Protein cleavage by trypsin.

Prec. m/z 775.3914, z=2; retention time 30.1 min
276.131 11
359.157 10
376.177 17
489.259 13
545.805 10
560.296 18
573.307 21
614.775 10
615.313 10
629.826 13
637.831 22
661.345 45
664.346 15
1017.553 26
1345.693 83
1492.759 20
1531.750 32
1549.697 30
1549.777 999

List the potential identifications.
GFAEGADKITALNDK (prob. 0.99)

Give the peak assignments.
276.131 b3, 359.157 y3-NH3, 376.177 y3, 489.259 y4, 560.296 y5, 573.307 y11^2, 637.831 y12^2, 661.345 y6, 664.346 y13-H2O^2, 1017.553 y9, 1345.693 y13, 1492.759 y14, 1549.777 precursor

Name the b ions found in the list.
b3.

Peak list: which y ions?
y3, y4, y5, y6, y9, y11, y12, y13 and y14.